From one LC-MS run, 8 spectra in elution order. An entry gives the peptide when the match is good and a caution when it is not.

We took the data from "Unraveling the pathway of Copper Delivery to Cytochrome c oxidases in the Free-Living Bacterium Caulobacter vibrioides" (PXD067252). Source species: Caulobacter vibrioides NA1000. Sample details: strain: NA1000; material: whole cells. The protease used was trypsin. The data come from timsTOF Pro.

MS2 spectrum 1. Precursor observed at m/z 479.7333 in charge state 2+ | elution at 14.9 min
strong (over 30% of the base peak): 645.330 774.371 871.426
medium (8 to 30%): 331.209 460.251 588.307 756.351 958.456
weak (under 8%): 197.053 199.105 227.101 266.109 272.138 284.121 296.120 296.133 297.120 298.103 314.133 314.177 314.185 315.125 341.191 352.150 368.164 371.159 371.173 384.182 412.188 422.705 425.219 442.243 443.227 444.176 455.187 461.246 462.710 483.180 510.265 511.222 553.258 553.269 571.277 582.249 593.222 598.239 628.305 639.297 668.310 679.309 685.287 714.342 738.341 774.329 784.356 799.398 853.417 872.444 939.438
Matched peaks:
645.330 y6
774.371 y7
871.426 y8
958.456 precursor
331.209 y3
588.307 y5
756.351 y7-H2O
460.251 y4
853.417 y8-H2O
784.356 b8
314.133 b3
443.227 y4-NH3
442.243 y4-H2O
628.305 y6-NH3
571.277 y5-NH3
296.120 b3-H2O
284.121 int. PEG
314.185 y3-NH3
371.159 b4
685.287 b7
444.176 int. EGQE
227.101 int. PE
Proposed peptide: SPEGQEGVR, 0.99
Precursor mass error: +0.5 ppm | Bond coverage: 8 of 8 | From protein: Methylglutaconyl-CoA hydratase (CCNA_02251, A0A0H3CA75)

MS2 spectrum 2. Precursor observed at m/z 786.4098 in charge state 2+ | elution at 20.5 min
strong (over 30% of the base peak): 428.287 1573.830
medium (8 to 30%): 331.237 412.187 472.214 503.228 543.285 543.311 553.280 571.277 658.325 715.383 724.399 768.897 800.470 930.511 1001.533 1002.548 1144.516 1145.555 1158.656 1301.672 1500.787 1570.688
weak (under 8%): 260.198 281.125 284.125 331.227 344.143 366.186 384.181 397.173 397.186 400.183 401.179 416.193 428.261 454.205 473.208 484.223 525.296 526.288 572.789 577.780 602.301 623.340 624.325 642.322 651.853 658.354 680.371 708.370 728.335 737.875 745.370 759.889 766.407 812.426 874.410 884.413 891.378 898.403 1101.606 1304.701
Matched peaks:
428.287 y4
571.277 b7
543.311 y5
1500.787 y15
503.228 int. MQKD
553.280 b7-H2O
331.237 y3
930.511 y8
1301.672 y13
472.214 b6
543.285 a7
715.383 y14 2+
1001.533 y9
397.186 b5-H2O
454.205 b6-H2O
260.198 y2
525.296 y5-H2O
526.288 y5-NH3
284.125 int. DPA
642.322 b8
Proposed peptide: AAQGSGVAMQKDPALK, 0.99
Precursor mass error: -5.5 ppm | Bond coverage: 10 of 15 | From protein: Cystine-binding protein (CCNA_01508, A0A0H3C890)

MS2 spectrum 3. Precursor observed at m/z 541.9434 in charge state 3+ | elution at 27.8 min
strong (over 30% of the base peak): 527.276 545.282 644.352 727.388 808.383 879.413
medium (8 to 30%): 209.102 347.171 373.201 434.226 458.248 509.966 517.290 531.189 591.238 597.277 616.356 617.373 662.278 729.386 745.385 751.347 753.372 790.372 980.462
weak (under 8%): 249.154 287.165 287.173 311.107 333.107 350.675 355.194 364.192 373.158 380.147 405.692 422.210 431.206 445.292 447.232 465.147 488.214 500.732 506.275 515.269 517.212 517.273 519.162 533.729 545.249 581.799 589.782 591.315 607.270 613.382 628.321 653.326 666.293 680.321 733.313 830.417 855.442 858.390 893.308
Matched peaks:
545.282 b5
808.383 y8
644.352 b6
879.413 y9
727.388 b7-H2O
527.276 b5-H2O
616.356 a6
458.248 b4
751.347 y7
745.385 b7
373.201 b7 2+
980.462 y10
790.372 y8-H2O
434.226 y4
209.102 y4-NH3 2+
597.277 y5
680.321 y6
431.206 y9-H2O 2+
855.442 b9-H2O
364.192 b7-H2O 2+
Proposed peptide: RGPFSVTAGAT(-18.01)YTDAK, 0.80

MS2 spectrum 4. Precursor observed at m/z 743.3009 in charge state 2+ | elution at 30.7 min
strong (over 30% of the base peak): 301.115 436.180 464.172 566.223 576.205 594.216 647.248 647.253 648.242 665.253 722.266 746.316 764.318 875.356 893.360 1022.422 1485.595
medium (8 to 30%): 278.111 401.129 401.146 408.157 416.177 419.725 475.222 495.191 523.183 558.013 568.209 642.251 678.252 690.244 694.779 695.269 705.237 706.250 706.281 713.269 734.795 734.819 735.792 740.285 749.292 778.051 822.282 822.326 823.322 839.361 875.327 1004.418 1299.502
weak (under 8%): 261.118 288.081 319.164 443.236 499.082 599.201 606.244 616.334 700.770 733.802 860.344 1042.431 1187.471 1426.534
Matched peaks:
1485.595 precursor
1022.422 y9
875.356 y8
436.180 a4
746.316 y7
893.360 b8-NH3
301.115 b3
647.248 y6
722.266 b6-H2O
464.172 b4
594.216 b5-NH3
576.205 y5
839.361 b7
416.177 y4
1004.418 y9-H2O
740.285 b6
734.795 precursor-NH3 2+
822.326 b7-NH3
319.164 y3
Proposed peptide: ADNYFEVAC(+57.02)D(-18.01)DGK, 0.65; else ADNYFEVAC(+57.02)DD(-18.01)GK, 0.20
These differ only in where the modification sits.
From protein: Uncharacterized protein (CCNA_00398, A0A0H3C6R0)

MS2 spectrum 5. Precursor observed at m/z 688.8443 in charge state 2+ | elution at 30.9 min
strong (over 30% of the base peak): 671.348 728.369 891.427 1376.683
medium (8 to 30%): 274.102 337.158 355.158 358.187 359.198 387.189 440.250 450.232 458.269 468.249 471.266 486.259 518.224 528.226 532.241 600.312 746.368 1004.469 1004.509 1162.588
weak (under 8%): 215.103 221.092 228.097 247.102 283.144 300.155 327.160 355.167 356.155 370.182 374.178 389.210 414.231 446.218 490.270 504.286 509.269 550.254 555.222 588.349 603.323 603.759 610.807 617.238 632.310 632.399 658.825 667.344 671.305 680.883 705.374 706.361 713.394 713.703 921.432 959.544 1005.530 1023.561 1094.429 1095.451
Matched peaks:
728.369 y8
891.427 y9
1376.683 precursor
671.348 y7
1004.509 y10
358.187 y4
387.189 int. DGTL
468.249 b5-H2O
471.266 y5
486.259 b5
274.102 int. DGT
355.158 b4-H2O
1162.588 y12
600.312 y6
215.103 b2
446.218 y9 2+
300.155 int. ELG
221.092 int. YG
Proposed peptide: VDGTLYGAELGGS(-18.01)R, 0.85
Precursor mass error: +0.6 ppm | Bond coverage: 8 of 13 | From protein: TonB-dependent receptor (CCNA_03248, A0A0H3CB68)

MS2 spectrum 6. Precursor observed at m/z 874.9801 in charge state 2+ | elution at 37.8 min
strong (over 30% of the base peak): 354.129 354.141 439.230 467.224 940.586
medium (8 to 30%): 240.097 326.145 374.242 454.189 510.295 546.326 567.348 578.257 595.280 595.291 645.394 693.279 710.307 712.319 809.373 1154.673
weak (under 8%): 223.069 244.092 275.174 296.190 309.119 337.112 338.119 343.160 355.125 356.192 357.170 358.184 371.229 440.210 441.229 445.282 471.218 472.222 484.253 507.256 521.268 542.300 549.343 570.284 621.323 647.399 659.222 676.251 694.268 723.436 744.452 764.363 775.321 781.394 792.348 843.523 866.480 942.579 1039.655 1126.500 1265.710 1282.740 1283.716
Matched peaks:
940.586 y10
354.141 b3
467.224 b4
439.230 a4
710.307 b6
546.326 y6
693.279 b6-NH3
595.280 b5
240.097 b2
567.348 int. PVVVTA
645.394 y7
1154.673 y12
809.373 b7
374.242 y4
578.257 b5-NH3
326.145 a3
445.282 y5
356.192 int. QNL
744.452 y8
1282.740 y13
792.348 b7-NH3
1039.655 y11
343.160 int. QDV
440.210 int. QDVP
275.174 y3
337.112 b3-NH3
371.229 int. VVTA
484.253 int. QNLQ
1265.710 y13-NH3
244.092 int. QD
471.218 int. NLQD
866.480 precursor-NH3 2+
843.523 y9
223.069 b2-NH3
Proposed peptide: (-18.01)-EQNLQDVPVVVTAVGAK, 0.75

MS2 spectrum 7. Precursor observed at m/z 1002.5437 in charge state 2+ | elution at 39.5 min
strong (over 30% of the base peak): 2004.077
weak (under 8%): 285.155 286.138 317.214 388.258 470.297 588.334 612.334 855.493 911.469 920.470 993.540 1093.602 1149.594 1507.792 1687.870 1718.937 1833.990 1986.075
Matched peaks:
2004.077 precursor
855.493 y9
588.334 y6
317.214 y3
1507.792 y15
993.540 precursor-H2O 2+
1093.602 y11
1833.990 y18
388.258 y4
1687.870 b17
285.155 b3
1149.594 b11
286.138 int. LN(+0.98)G
612.334 b6
911.469 b9
920.470 b19-H2O 2+
Proposed peptide: GLNVLN(+0.98)GELTHPAVAEALGK, 0.75; else GLN(+0.98)VLNGELTHPAVAEALGK, 0.15
These differ only in where the modification sits.
From protein: Alanine dehydrogenase (CCNA_03689, A0A0H3CC84)

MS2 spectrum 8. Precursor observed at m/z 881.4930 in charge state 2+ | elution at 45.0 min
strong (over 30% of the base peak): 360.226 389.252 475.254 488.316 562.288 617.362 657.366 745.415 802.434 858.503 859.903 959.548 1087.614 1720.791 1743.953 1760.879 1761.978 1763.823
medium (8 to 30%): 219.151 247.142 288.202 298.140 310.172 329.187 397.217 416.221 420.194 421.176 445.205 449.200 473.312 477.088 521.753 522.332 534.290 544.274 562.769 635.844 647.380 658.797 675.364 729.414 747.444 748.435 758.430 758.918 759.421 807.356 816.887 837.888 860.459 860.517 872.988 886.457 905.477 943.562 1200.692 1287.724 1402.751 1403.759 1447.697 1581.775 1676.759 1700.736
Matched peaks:
1087.614 y9
959.548 y8
1761.978 precursor
745.415 y6
562.288 b5
389.252 y3
858.503 y7
617.362 y5
657.366 b6-H2O
488.316 y4
360.226 b3
475.254 b4
544.274 b5-H2O
247.142 b2
288.202 y2
758.430 y13 2+
534.290 a5
1200.692 y10
886.457 b8-H2O
872.988 precursor-NH3 2+
1403.759 y12 isotope
675.364 b6
1402.751 y12
1287.724 y11
219.151 a2
635.844 y11-NH3 2+
Proposed peptide: FVIDSIQTLQEVTLR, 0.99
Precursor mass error: +2.4 ppm | Bond coverage: 12 of 14 | From protein: Phenylalanine-4-hydroxylase (phhA, Q9A7V7)